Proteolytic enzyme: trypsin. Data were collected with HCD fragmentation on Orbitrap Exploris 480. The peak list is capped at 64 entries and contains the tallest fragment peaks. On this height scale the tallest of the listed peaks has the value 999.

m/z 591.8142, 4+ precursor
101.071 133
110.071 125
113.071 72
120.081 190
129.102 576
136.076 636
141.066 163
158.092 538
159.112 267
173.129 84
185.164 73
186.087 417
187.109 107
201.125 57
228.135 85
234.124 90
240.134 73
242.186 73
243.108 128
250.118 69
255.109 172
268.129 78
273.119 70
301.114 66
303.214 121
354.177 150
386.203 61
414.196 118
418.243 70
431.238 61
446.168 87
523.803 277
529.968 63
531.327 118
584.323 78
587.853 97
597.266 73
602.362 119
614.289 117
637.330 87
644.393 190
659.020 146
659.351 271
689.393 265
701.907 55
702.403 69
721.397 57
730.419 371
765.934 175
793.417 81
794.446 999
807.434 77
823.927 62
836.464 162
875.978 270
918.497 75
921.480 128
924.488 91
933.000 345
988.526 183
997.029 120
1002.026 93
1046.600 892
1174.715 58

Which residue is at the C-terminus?
K = lysine.

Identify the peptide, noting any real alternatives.
#1 NASVQNYGAGDLKPLFSAIDRK, 0.99

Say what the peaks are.
101.071 -> Q immonium; 120.081 -> F immonium; 129.102 -> y1-H2O+; 136.076 -> Y immonium; 158.092 -> a2+; 159.112 -> int. SV-CO; 186.087 -> b2+; 187.109 -> int. SV; 228.135 -> int. VQ; 242.186 -> int. LK; 243.108 -> int. QN; 255.109 -> b3-H2O+; 273.119 -> b3+; 301.114 -> int. GAGD; 303.214 -> y2+; 354.177 -> b4-H2O+; 386.203 -> int. ASVQ; 418.243 -> y3+; 523.803 -> y9++; 529.968 -> y15+++; 531.327 -> y4+; 584.323 -> y16+++; 587.853 -> y10++; 597.266 -> b6-NH3+; 602.362 -> y5+; 614.289 -> b6+; 644.393 -> y11++; 689.393 -> y6+; 701.907 -> y12++; 702.403 -> y12++ isotope; 730.419 -> y13++; 765.934 -> y14++; 794.446 -> y15++; 836.464 -> y7+; 875.978 -> y16++; 924.488 -> y17-NH3++; 933.000 -> y17++; 997.029 -> y18++; 1046.600 -> y9+

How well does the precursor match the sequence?
The calculated m/z is 591.8131, so the error is +1.8 ppm.

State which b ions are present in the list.
b2, b3 and b6.